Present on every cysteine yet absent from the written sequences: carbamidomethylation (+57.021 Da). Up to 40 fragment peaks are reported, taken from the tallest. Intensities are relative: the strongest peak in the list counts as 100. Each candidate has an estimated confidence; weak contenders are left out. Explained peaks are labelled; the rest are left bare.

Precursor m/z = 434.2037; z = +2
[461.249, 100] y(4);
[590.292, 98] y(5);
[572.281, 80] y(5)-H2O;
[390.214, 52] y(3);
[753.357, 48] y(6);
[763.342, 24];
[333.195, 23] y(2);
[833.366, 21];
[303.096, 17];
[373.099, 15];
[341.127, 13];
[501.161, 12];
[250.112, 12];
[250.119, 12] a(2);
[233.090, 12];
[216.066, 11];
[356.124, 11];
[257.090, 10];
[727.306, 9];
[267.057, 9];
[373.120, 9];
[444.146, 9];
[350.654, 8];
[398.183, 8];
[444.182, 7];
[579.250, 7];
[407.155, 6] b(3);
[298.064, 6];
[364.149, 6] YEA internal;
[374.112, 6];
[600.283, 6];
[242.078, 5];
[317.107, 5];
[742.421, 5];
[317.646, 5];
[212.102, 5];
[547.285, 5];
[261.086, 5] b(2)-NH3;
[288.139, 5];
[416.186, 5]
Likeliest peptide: NYEAGWK (99%)
Molecular formula: C40H54N10O12
Mass error: +0.7 ppm
Bonds covered: 5 of 6
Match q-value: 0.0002
Taxon: Caulobacter vibrioides
Neutral mass: 866.393 Da
Residues the ladder does not order: W6-K7

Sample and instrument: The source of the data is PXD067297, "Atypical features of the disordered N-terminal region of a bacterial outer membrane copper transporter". Species of origin: Caulobacter vibrioides NA1000. Sample details: strain: NA1000; medium: PYE. Cleavage enzyme: trypsin. The instrument was timsTOF Pro.